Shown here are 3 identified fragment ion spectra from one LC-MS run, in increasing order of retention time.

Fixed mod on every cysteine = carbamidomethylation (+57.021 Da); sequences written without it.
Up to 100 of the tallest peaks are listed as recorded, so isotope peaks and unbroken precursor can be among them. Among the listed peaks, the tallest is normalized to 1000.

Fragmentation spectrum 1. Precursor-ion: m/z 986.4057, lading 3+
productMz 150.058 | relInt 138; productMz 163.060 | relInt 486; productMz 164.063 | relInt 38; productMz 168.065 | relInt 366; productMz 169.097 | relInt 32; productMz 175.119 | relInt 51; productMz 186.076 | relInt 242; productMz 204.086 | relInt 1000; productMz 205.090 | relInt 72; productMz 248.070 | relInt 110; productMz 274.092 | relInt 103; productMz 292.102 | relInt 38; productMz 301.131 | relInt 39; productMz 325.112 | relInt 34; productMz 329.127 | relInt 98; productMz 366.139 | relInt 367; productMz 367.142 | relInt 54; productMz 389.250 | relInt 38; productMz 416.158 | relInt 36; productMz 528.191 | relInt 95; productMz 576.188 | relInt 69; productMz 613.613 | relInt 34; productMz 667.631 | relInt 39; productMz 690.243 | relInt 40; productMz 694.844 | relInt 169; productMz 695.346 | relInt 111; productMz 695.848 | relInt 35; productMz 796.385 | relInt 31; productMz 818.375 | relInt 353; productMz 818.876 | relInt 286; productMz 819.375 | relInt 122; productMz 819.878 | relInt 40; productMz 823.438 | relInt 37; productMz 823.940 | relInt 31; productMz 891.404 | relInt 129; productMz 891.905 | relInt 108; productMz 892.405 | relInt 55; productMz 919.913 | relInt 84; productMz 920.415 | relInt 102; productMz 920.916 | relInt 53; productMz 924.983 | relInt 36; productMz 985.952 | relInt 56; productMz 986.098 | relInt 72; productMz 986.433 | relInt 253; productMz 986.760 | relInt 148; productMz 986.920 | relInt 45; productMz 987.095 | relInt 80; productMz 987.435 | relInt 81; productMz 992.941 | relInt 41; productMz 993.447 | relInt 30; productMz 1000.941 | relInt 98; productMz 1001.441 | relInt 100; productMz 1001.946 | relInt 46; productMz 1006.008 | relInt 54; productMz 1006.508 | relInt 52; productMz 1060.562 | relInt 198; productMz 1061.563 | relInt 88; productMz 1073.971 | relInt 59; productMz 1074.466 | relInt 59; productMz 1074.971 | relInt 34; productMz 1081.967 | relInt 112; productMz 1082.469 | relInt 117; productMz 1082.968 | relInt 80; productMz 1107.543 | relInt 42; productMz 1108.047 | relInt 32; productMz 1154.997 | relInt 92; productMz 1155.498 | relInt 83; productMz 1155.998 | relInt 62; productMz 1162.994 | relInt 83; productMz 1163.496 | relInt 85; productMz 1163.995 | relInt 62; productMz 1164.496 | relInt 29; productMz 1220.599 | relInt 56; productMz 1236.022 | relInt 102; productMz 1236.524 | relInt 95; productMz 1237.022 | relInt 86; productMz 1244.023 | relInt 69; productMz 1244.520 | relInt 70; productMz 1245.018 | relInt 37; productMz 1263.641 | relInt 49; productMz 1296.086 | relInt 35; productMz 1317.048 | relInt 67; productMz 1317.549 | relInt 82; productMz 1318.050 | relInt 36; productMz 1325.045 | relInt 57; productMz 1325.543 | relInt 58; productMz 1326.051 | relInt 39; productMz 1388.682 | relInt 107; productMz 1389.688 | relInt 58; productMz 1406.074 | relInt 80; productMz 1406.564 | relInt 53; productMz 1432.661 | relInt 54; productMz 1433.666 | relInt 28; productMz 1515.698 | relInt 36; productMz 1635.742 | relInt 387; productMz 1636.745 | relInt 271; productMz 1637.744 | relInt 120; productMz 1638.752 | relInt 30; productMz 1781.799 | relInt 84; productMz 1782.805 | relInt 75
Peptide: SCPACPGSNITIR plus an N-glycan near 1525 Da; its composition is open
Match confidence: very likely
Interpreted peaks:
168.065 → ox HexNAc-2H2O
169.097 → internal PA
175.119 → y1
186.076 → ox HexNAc-H2O
204.086 → ox HexNAc
205.090 → ox HexNAc isotope
248.070 → b2
329.127 → internal CPA
366.139 → ox HexHexNAc
367.142 → ox HexHexNAc isotope
389.250 → y3
416.158 → b4
528.191 → ox Hex2HexNAc
576.188 → b5
613.613 → Y2 3+
667.631 → Y3 3+
818.375 → Y1 2+
818.876 → Y1 2+ isotope
819.375 → Y1 2+ 2nd isotope
819.878 → Y1 2+ 3rd isotope
891.404 → Y1+Fuc 2+
891.905 → Y1+Fuc 2+ isotope
892.405 → Y1+Fuc 2+ 2nd isotope
919.913 → Y2 2+
920.415 → Y2 2+ isotope
920.916 → Y2 2+ 2nd isotope
992.941 → Y2+Fuc 2+
993.447 → Y2+Fuc 2+ isotope
1000.941 → Y3 2+
1001.441 → Y3 2+ isotope
1001.946 → Y3 2+ 2nd isotope
1081.967 → Y4 2+
1082.469 → Y4 2+ isotope
1082.968 → Y4 2+ 2nd isotope
1162.994 → Y5 2+
1163.496 → Y5 2+ isotope
1163.995 → Y5 2+ 2nd isotope
1164.496 → Y5 2+ 3rd isotope
1432.661 → Y0
1433.666 → Y0 isotope
1635.742 → Y1
1636.745 → Y1 isotope
1637.744 → Y1 2nd isotope
1638.752 → Y1 3rd isotope
1781.799 → Y1+Fuc
1782.805 → Y1+Fuc isotope

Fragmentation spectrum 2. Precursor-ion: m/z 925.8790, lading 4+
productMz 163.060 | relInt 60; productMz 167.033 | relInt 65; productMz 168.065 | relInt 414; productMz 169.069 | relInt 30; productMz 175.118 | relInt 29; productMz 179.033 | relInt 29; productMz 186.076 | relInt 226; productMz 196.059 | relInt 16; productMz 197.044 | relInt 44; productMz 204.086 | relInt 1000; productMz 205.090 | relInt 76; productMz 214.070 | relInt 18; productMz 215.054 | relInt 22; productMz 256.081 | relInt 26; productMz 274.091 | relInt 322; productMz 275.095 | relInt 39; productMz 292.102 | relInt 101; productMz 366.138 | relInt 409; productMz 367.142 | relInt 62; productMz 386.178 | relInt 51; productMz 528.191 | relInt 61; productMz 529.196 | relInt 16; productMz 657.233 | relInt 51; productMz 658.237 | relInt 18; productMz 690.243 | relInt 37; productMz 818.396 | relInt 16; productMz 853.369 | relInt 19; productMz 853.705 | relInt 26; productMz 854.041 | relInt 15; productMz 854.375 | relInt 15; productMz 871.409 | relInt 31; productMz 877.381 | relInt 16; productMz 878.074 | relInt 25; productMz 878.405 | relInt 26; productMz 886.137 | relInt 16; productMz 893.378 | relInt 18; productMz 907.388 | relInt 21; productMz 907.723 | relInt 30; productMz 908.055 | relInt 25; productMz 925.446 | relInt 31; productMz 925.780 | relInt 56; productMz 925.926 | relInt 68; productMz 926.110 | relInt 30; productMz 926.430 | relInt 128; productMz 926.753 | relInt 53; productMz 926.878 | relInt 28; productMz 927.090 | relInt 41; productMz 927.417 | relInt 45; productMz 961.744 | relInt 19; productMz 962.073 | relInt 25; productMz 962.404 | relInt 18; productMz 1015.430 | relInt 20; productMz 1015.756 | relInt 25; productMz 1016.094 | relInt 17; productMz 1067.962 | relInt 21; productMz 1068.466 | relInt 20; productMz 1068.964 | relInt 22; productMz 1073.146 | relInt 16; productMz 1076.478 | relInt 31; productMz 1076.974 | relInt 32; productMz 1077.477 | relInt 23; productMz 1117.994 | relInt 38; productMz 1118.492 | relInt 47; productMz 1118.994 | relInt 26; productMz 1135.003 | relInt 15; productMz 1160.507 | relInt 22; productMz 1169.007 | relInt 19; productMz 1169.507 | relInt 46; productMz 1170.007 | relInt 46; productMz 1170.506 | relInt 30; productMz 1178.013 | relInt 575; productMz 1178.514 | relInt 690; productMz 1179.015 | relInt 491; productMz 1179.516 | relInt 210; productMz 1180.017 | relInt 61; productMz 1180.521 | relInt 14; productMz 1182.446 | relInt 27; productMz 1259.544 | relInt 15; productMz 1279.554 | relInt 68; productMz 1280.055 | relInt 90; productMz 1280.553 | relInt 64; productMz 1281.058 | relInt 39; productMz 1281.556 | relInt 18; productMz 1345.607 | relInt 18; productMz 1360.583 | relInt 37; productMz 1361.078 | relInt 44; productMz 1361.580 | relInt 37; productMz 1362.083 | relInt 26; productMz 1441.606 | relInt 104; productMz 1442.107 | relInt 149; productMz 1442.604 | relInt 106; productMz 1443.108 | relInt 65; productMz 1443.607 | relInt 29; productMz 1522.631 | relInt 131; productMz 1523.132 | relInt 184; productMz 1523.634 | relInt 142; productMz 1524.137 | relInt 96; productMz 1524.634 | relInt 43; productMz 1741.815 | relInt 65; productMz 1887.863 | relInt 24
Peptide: RNDAGSYECEIQNPASAN[+1548.5448]R
Match confidence: very likely
Interpreted peaks:
168.065 → ox HexNAc-2H2O
169.069 → ox HexNAc-2H2O isotope
175.118 → y1
186.076 → ox HexNAc-H2O
204.086 → ox HexNAc
205.090 → ox HexNAc isotope
274.091 → ox NeuAc-H2O
275.095 → ox NeuAc-H2O isotope
292.102 → ox NeuAc
366.138 → ox HexHexNAc
367.142 → ox HexHexNAc isotope
386.178 → b3
528.191 → ox Hex2HexNAc
529.196 → ox Hex2HexNAc isotope
657.233 → ox HexHexNAcNeuAc
658.237 → ox HexHexNAcNeuAc isotope
853.369 → b15 2+
893.378 → b8
907.388 → Y3 3+
907.723 → Y3 3+ isotope
908.055 → Y3 3+ 2nd isotope
1015.430 → Y5 3+
1015.756 → Y5 3+ isotope
1016.094 → Y5 3+ 2nd isotope
1076.478 → Y0 2+
1076.974 → Y0 2+ isotope
1077.477 → Y0 2+ 2nd isotope
1178.013 → Y1 2+
1178.514 → Y1 2+ isotope
1179.015 → Y1 2+ 2nd isotope
1179.516 → Y1 2+ 3rd isotope
1182.446 → b10
1279.554 → Y2 2+
1280.055 → Y2 2+ isotope
1280.553 → Y2 2+ 2nd isotope
1281.058 → Y2 2+ 3rd isotope
1360.583 → Y3 2+
1361.078 → Y3 2+ isotope
1361.580 → Y3 2+ 2nd isotope
1362.083 → Y3 2+ 3rd isotope
1441.606 → Y4 2+
1442.107 → Y4 2+ isotope
1442.604 → Y4 2+ 2nd isotope
1443.108 → Y4 2+ 3rd isotope
1522.631 → Y5 2+
1523.132 → Y5 2+ isotope
1523.634 → Y5 2+ 2nd isotope
1524.137 → Y5 2+ 3rd isotope

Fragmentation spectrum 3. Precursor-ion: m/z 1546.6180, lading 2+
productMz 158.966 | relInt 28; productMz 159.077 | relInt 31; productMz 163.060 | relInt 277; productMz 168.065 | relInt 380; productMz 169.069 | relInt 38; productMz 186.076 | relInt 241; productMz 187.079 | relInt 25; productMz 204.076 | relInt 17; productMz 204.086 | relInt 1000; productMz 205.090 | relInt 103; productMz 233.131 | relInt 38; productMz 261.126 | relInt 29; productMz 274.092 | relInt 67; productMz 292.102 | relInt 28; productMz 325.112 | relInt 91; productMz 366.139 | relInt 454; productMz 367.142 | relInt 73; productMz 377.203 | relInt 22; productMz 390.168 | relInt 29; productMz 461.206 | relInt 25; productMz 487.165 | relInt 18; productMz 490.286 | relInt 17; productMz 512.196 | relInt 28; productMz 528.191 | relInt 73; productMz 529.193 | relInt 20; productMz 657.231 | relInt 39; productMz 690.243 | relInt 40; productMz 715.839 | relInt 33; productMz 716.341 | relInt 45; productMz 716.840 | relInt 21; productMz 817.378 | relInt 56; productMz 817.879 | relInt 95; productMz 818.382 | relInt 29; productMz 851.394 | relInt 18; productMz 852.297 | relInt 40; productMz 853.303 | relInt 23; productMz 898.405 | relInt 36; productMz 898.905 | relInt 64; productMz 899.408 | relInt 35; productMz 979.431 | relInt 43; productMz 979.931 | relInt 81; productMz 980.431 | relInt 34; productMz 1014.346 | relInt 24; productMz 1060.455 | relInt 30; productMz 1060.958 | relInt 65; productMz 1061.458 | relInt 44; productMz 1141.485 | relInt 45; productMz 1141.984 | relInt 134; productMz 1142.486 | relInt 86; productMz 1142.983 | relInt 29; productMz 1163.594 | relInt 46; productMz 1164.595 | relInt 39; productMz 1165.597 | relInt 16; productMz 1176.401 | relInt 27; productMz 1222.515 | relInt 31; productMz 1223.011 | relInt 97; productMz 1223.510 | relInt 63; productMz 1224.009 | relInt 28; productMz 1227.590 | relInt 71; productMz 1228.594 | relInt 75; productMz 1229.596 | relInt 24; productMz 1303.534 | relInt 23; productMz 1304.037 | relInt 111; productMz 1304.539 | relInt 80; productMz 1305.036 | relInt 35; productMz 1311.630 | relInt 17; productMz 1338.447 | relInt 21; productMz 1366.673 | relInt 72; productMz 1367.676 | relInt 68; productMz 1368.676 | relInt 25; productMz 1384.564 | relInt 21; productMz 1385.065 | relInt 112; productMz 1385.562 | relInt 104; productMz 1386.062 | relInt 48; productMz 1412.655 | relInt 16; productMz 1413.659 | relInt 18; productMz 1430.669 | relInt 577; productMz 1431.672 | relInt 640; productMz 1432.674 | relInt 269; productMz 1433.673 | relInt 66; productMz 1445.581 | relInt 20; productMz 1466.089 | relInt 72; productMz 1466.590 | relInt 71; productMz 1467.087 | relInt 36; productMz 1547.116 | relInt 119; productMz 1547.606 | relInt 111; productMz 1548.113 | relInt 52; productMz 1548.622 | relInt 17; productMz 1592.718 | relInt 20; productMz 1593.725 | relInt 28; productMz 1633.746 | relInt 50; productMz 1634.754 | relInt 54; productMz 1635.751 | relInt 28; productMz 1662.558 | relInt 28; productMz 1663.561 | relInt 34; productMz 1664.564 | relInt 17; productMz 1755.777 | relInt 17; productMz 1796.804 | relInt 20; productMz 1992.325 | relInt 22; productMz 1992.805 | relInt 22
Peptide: M[+15.9949]LEAYNLTEK plus an N-glycan near 1865 Da; its composition is open
Match confidence: very likely
Interpreted peaks:
168.065 → ox HexNAc-2H2O
169.069 → ox HexNAc-2H2O isotope
186.076 → ox HexNAc-H2O
187.079 → ox HexNAc-H2O isotope
204.086 → ox HexNAc
205.090 → ox HexNAc isotope
233.131 → a2
261.126 → b2
366.139 → ox HexHexNAc
367.142 → ox HexHexNAc isotope
377.203 → y3
390.168 → b3
461.206 → b4
490.286 → y4
528.191 → ox Hex2HexNAc
529.193 → ox Hex2HexNAc isotope
715.839 → Y1 2+
716.341 → Y1 2+ isotope
716.840 → Y1 2+ 2nd isotope
817.378 → Y2 2+
817.879 → Y2 2+ isotope
818.382 → Y2 2+ 2nd isotope
851.394 → b7
898.405 → Y3 2+
898.905 → Y3 2+ isotope
899.408 → Y3 2+ 2nd isotope
979.431 → Y4 2+
979.931 → Y4 2+ isotope
980.431 → Y4 2+ 2nd isotope
1060.455 → Y5 2+
1060.958 → Y5 2+ isotope
1061.458 → Y5 2+ 2nd isotope
1227.590 → Y0
1228.594 → Y0 isotope
1229.596 → Y0 2nd isotope
1430.669 → Y1
1431.672 → Y1 isotope
1432.674 → Y1 2nd isotope
1433.673 → Y1 3rd isotope
1633.746 → Y2
1634.754 → Y2 isotope
1635.751 → Y2 2nd isotope

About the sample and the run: Proteins were cut into peptides with trypsin. Ions fragmented via HCD.